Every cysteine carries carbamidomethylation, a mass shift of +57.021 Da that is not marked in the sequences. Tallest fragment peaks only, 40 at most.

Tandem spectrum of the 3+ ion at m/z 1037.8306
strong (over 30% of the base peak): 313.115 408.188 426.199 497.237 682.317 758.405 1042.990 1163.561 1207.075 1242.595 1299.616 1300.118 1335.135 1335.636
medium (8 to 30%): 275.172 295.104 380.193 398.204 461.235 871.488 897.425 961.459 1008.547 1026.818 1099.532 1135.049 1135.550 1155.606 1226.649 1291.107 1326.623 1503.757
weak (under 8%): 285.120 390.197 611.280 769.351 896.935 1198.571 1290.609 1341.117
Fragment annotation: y25++ iso1 = 1300.118 | y26++ iso1 = 1335.636 | y23++ = 1207.075 | b8-NH3 = 682.317 | y25++ = 1299.616 | y22++ = 1163.561 | y26++ = 1335.135 | b5-NH3 = 426.199 | y24++ = 1242.595 | y8 = 758.405 | b6-NH3 = 497.237 | y19++ = 1042.990 | b4-NH3 = 313.115 | y20++ = 1099.532 | y21++ iso1 = 1135.550 | y25-NH3++ = 1291.107 | y26-NH3++ = 1326.623 | y18++ = 961.459 | y21++ = 1135.049 | y3 = 275.172 | y9 = 871.488 | y15 = 1503.757 | y10 = 1008.547 | y5 = 461.235 | y12 = 1226.649 | y11 = 1155.606 | y17++ = 896.935 | y23-NH3++ = 1198.571 | b7-NH3 = 611.280 | b9-NH3 = 769.351 | y4 = 390.197 | y25-H2O++ = 1290.609
Possible sequences: {"ANGSIANASGALYEW[+31.9898]AGGYAFHLPTVADAGK": "high"}
Modifications: dioxidation on W15
Elemental formula: C139H203N37O45
Theoretical neutral mass: 3110.4734 Da
Backbone bonds with an ion: 19 of 30
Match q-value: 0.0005
Protein: Uncharacterized protein (FEAC_09450, A0A0D8FVC6)
Location: 639-669
Organism: Ferrimicrobium acidiphilum
Measured neutral mass: 3110.470 Da
Order not shown by the fragments: A1-I5, W15-A16, G17-Y19, P24-V26, A29-K31

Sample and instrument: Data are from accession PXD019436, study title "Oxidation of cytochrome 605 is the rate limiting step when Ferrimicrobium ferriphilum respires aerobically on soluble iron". Sample organism: Ferrimicrobium acidiphilum DSM 19497. Conditions of this sample: strain: DSM 19497; material: cells. Cleavage enzyme: trypsin. The measurements used Orbitrap Fusion as the mass spectrometer and HCD for fragmentation.